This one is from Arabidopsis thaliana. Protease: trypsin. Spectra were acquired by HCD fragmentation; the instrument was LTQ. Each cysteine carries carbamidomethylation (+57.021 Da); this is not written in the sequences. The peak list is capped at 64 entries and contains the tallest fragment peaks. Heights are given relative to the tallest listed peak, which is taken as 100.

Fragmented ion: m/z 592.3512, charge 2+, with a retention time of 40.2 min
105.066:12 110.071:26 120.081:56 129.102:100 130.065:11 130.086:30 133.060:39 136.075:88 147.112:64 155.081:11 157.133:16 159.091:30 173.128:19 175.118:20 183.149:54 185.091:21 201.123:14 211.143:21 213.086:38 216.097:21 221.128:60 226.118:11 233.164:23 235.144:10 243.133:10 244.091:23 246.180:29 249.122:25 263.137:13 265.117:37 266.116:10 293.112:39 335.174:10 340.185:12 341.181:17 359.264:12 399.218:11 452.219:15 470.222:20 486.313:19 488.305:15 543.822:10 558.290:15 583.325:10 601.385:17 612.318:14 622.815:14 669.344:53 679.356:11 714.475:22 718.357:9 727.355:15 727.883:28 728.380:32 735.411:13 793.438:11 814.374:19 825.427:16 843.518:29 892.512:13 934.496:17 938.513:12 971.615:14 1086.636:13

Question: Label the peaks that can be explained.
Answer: y1-H2O at 129.10, y1 at 147.11, b2 at 213.09, y1-NH3 at 130.09, y2 at 246.18, y7 at 843.52, y6 at 714.48, a2 at 185.09, b4 at 470.22, y8 2+ at 486.31, y5 at 601.39, b3 at 341.18, b7 at 825.43, y4 at 488.31, y8 at 971.62, y9 at 1086.64, b6-NH3 2+ at 340.19, y3 at 359.26, b8 at 938.51, b6-NH3 at 679.36, y9 2+ at 543.82

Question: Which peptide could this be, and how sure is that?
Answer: PDKEILEIVK
Reliability: 99%

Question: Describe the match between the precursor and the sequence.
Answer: The theoretical value, m/z 592.3503, yields a relative error of +1.6 ppm.